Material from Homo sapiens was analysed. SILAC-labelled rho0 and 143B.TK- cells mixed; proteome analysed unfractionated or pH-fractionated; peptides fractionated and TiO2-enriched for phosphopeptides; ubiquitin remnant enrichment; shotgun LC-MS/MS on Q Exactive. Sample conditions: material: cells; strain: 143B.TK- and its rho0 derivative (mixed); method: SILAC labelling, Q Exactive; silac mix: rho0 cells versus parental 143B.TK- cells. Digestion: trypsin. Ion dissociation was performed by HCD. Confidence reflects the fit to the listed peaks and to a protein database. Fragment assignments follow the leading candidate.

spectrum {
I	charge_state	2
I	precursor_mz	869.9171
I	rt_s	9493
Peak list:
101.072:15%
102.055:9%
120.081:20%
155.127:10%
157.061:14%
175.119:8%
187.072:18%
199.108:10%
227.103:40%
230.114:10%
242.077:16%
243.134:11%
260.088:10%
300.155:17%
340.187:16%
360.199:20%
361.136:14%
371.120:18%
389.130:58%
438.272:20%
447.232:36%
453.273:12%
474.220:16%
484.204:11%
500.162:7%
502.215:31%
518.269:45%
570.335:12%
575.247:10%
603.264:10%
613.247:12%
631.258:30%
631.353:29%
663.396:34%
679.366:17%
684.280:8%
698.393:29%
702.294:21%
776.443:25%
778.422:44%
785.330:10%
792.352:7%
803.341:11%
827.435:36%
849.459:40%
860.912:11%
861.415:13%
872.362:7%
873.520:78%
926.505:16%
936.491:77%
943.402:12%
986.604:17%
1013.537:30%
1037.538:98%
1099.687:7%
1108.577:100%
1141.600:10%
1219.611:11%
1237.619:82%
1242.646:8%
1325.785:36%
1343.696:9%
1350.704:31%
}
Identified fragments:
Q immonium	101.072
E immonium	102.055
F immonium	120.081
y1	175.119
internal GE	187.072
b3-18	242.077
internal EL	243.134
b3	260.088
internal GEL	300.155
y3	360.199
a4	361.136
b4-18	371.120
b4	389.130
y4	447.232
a5	474.220
b5-18	484.204
b5	502.215
y5	518.269
a6	603.264
b6-18	613.247
b6	631.258
y6	631.353
b7-18	684.280
b7	702.294
y7	778.422
b8-18	785.330
b8	803.341
y8	849.459
precursor-18^2+	860.912
precursor-18^2+ M+1	861.415
b9-18	872.362
y9	936.491
b10-18	943.402
y10	1037.538
y11	1108.577
y12-18	1219.611
y12	1237.619
y13	1350.704
Putative peptide: N[Deamidated]SGELEATSAFLASGQR
P(correct): 99%
Formula: C72H115N21O29
Precursor mass error: +1.5 ppm
Intensity explained: 66%
Cleavages seen: 13 of 16
Protein's organism: Homo sapiens
Measured neutral mass: 1737.820 Da
Probably mixed in: TSPEPELLPGAPLPPPK (2+, m/z 870.48): y4 438.272, y9 873.520, y10 986.604, y11 1099.687, y13 1325.785